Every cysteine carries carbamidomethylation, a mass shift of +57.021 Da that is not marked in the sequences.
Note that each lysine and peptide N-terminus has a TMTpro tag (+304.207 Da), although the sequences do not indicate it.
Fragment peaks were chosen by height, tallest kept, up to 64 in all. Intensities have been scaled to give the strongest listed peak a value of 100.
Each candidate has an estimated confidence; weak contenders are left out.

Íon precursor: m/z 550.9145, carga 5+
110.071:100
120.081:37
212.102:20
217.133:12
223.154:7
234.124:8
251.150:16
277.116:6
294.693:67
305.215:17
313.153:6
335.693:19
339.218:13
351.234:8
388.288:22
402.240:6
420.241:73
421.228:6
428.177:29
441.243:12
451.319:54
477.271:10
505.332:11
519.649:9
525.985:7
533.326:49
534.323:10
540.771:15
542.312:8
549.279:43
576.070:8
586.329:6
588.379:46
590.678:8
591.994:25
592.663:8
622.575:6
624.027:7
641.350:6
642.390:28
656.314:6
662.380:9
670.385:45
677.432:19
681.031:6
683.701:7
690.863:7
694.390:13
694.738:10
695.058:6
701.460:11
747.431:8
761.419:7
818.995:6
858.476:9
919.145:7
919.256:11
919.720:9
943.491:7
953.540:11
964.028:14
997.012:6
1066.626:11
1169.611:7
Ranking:
  DLHPNTDPFKFEIHK, confident, 99%
Modified residues: only the fixed ones; Monoisotopic mass: 2749.5373 Da; Intensity explained: 75%; Cleavages seen: 10 of 14; Protein match: Cadherin-13 (CDH13, P55290); Protein positions: 610-624; Order not shown by the fragments: P4-N5, T6-D7, F9-K10, F11-E12
Matched peaks: 110.071 [immonium H], 120.081 [immonium F], 212.102 [internal-PN], 223.154 [internal-LH-28], 251.150 [internal-LH], 277.116 [internal-FE], 294.693 [y2(2+)], 305.215 [intact tag], 313.153 [internal-PNT], 335.693 [b3(2+)], 351.234 [y3(2+)], 420.241 [b1], 428.177 [internal-PNTD], 441.243 [b5(2+)], 451.319 [y1], 505.332 [a2], 519.649 [y7(3+)], 533.326 [b2], 540.771 [b7-17(2+)], 549.279 [b7(2+)], 588.379 [y2], 591.994 [b10(3+)], 624.027 [y10(3+)], 642.390 [a3], 670.385 [b3], 677.432 [internal-PFK], 694.390 [y12(3+)], 701.460 [y3], 818.995 [y8-17(2+)], 953.540 [internal-PFKFE], 1066.626 [internal-PFKFEI]

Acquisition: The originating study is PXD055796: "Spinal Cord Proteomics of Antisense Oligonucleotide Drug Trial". The sample analysed here came from Homo sapiens. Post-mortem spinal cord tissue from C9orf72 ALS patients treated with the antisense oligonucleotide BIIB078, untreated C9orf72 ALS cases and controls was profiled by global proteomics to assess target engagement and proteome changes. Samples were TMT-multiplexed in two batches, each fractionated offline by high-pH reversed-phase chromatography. The sample: run type: fraction series; material: spinal cord tissue; extract: high-pH reversed-phase peptide fraction; fraction: 06. The proteins underwent trypsin digestion. The spectra come from Orbitrap Astral, and fragmentation was by HCD.